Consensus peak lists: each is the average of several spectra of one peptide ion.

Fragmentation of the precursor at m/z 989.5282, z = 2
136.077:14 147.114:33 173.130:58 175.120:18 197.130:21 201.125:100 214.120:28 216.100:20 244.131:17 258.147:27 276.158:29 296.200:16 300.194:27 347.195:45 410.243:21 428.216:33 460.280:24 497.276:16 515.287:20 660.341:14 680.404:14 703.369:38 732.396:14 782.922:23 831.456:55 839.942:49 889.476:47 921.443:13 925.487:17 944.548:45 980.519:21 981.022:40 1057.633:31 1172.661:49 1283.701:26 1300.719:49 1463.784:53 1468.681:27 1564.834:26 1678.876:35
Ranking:
- SLVNTYQDILKNELAEK: confident, 99%
Formula: C87H144N22O30
Theoretical neutral mass: 1977.0419 Da
Backbone bonds with an ion: 14 of 16
Order taken from the database: S1-L2, N12-E13
Peaks accounted for: Imm-Y 136.077; y1 147.114; a2 173.130; b2 201.125; int VN 214.120; int NT 216.100; y2-H2O 258.147; y2 276.158; b3 300.194; y3 347.195; int NELA 428.216; y4 460.280; b5-H2O 497.276; b5 515.287; b6-H2O 660.341; y6 703.369; y12(2+) 732.396; y13(2+) 782.922; y7 831.456; y14(2+) 839.942; y15(2+) 889.476; b8 921.443; y8 944.548; parent-NH3(2+) 981.022; y9 1057.633; y10 1172.661; y11-NH3 1283.701; y11 1300.719; y12 1463.784; y13 1564.834; y14 1678.876

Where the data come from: The biological material was derived from Escherichia coli. Fragmentation | HCD.